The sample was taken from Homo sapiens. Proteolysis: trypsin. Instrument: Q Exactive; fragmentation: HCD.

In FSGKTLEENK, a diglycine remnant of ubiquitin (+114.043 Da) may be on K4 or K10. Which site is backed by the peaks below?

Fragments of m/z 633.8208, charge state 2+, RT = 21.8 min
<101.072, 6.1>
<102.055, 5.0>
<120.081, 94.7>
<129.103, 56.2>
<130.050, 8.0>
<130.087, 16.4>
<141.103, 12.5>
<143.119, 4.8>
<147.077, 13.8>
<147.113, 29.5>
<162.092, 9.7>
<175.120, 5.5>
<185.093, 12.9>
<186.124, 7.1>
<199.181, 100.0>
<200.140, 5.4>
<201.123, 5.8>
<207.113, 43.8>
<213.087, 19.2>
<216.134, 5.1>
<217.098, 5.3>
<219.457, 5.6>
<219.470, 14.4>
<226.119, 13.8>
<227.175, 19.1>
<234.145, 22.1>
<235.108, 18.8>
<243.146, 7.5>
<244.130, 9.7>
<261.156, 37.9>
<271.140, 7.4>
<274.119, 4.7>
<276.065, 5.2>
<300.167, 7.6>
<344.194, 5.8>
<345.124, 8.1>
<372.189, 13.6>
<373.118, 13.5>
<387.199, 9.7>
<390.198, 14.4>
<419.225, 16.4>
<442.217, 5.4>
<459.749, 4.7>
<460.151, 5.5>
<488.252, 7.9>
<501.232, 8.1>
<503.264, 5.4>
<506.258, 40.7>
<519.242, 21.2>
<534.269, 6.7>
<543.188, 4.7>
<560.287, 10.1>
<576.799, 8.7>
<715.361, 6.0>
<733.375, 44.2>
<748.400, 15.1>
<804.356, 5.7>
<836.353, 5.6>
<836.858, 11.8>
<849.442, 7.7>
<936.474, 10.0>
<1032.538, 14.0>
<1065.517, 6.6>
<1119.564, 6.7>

On the basis of y1+ at 147.113, y4+ at 519.242 and y6+ at 733.375, the site that fits is K4, not K10. The site of modification is K4; the peptide is FSGK(gg)TLEENK.

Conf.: 99%
Peak identities:
  120.081 F immonium
  129.103 y1-H2O+
  733.375 y6+
  207.113 a2+
  261.156 y2+
  147.113 y1+
  519.242 y4+
  235.108 b2+
  130.087 y1-NH3+
  748.400 b6+
  390.198 y3+
  1032.538 y8+
  372.189 y3-H2O+
  560.287 y9++
  387.199 internal-SGK(gg)
  244.130 y2-NH3+
  501.232 y4-H2O+
  300.167 internal-GK(gg)
  243.146 y2-H2O+
  534.269 b4+
  1119.564 y9+
  715.361 y6-H2O+
  344.194 internal-K(gg)T
  217.098 b2-H2O+
  102.055 E immonium
  274.119 b3-H2O+